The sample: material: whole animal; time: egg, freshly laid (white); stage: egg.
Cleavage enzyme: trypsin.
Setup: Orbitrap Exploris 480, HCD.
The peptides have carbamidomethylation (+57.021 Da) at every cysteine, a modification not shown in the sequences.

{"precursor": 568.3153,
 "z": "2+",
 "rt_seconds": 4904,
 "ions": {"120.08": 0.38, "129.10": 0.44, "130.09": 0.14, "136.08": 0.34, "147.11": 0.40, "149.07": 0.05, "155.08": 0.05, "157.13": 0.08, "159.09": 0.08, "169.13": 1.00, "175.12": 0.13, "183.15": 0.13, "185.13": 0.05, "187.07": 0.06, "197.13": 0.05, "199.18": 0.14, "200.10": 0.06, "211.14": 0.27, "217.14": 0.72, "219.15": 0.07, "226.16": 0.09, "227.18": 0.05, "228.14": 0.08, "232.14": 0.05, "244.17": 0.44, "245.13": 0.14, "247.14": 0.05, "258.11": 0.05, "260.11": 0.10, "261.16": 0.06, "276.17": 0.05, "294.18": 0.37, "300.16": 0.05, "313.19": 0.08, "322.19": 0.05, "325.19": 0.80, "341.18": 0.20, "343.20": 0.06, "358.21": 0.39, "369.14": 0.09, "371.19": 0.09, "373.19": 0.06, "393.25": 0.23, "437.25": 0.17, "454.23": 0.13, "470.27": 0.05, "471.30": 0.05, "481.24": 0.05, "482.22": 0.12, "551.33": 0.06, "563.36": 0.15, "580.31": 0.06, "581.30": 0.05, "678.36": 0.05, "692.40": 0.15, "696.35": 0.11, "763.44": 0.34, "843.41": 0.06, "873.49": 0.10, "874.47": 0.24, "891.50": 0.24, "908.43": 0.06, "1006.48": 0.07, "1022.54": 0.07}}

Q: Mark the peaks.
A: 147.11 [y1 +K], 294.18 [y2 +F], 393.25 [y3 +V], 563.36 [y5 +GI], 692.40 [y6 +E], 763.44 [y7 +A], 891.50 [y8 +Q], 1022.54 [y9 +M], 245.13 [b2 +LM], 373.19 [b3 +Q], 129.10 [y1-H2O], 130.09 [y1-NH3], 276.17 [y2-H2O], 873.49 [y8-H2O], 874.47 [y8-NH3], 437.25 [y8-H2O++], 217.14 [a2], 300.16 [internal EGI], 371.19 [internal AEGI], 120.08 [Imm-F]

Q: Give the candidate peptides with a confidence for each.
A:
* LMQAEGIVFK (near certain)